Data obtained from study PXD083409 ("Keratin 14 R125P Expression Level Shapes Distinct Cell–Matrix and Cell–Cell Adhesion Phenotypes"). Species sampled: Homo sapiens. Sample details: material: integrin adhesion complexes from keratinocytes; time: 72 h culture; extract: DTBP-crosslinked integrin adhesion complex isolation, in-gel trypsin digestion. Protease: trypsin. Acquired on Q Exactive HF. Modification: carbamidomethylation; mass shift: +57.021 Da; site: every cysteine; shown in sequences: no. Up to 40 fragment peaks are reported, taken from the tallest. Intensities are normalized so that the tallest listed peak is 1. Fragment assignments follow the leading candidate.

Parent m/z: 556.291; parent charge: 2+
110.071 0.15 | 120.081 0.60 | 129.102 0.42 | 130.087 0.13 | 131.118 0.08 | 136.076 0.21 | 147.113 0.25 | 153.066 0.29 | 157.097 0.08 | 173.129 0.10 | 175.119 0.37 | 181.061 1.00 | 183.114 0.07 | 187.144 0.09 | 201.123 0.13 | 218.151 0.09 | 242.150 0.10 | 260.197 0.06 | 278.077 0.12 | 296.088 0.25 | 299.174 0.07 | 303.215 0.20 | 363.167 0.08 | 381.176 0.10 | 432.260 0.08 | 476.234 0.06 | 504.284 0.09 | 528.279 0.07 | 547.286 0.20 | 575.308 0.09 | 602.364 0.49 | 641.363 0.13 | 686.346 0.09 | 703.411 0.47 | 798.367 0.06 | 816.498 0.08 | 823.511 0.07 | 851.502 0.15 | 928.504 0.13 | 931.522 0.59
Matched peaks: no assignments
What it could be: unidentified
Observed mass: 1110.567 Da